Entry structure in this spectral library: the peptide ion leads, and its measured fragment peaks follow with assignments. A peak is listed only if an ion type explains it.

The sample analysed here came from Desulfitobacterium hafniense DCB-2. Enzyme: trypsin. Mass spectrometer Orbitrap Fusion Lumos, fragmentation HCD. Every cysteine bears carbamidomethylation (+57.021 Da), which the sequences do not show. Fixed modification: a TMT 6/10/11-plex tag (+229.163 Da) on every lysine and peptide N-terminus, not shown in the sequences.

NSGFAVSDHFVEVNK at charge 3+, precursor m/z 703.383
    110.072:845 H immonium
    120.082:128 F immonium
    225.100:99 int DH-CO
    230.172:429 intact tag
    253.095:60 int DH
    257.142:71 int HF-CO
    285.137:59 int HF
    322.117:48 int SDH-H2O
    340.128:73 int SDH
    344.216:85 b1
    376.279:195 y1
    431.249:67 b2
    488.271:145 b3
    490.323:296 y2
    572.788:173 b9 2+
    589.392:245 y3
    607.345:136 a4
    635.340:373 b4
    646.323:39 b10 2+
    646.824:47 b10 2+ 13C
    678.383:53 a5
    700.425:53 y4-H2O
    706.378:574 b5
    718.436:324 y4
    777.452:60 a6
    805.447:237 b6
    817.505:312 y5
    892.480:115 b7
    964.574:150 y6
    989.497:57 b8-H2O
    990.489:64 b8-NH3
    1007.507:1000 b8
Reliability: 99%